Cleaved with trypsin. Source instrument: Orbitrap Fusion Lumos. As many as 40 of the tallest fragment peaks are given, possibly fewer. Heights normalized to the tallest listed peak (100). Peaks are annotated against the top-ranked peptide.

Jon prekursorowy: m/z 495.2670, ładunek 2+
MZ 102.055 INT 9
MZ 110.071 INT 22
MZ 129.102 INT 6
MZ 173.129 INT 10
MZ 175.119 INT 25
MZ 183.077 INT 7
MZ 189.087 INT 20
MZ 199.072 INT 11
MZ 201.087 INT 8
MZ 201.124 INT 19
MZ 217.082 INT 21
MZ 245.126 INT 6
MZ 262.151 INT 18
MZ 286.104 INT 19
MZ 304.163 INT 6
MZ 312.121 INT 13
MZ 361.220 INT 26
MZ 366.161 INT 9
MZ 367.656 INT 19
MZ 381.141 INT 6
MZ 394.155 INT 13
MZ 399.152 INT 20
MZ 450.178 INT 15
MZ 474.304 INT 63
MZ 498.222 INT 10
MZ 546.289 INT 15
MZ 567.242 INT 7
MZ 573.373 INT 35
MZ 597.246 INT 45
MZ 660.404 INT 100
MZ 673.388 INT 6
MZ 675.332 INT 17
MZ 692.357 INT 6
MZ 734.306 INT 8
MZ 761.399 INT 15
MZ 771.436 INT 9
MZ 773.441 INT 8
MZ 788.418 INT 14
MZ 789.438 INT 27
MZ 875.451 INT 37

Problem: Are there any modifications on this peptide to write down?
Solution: Affirmative: acetylation on the N-terminus.

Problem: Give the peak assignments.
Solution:
102.055 imm E
175.119 y1
183.077 b2-H2O
189.087 internal SE-CO
199.072 internal SE-H2O
201.087 b2
217.082 internal SE
245.126 y2-NH3
262.151 y2
312.121 b3-H2O
361.220 y3
399.152 b4-H2O
474.304 y4
498.222 b5-H2O
573.373 y5
660.404 y6
771.436 y7-H2O

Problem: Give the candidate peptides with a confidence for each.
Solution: (ac)-ASESVLVSR, probability 99%